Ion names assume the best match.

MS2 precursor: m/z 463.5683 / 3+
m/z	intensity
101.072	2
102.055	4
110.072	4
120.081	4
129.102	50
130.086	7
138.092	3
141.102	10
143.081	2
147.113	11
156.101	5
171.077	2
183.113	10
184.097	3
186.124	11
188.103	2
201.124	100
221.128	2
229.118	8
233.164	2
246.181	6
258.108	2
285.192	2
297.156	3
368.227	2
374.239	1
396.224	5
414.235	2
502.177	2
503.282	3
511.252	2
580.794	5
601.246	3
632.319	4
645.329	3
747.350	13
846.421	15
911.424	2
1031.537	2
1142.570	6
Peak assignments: 201.124: a2, 129.102: y1-H2O, 846.421: y7, 747.350: y6, 147.113: y1, 186.124: int. GK, 229.118: b2, 130.086: y1-NH3, 1142.570: y10-H2O, 246.181: y2, 580.794: y10^2, 632.319: y5, 102.055: imm E, 503.282: y4, 502.177: int. DEEQ, 285.192: int. GKV, 1031.537: y9, 414.235: int. EGKV, 101.072: imm Q, 258.108: int. EQ, 374.239: y3
Putative peptide: DLEGKVDEEQVK [0.99]
Modifications: none | Calculated monoisotopic mass: 1387.6831 Da | Explained intensity: 79% | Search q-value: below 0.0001 | Organism: Bacillus subtilis | Precursor neutral mass: 1387.683 Da

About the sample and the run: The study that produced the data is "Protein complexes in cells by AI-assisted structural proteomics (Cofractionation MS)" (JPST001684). Sample: Bacillus subtilis subsp. subtilis str. 168. The sample: strain: 168. The peptides come from proteins digested with trypsin. Source instrument: Q Exactive.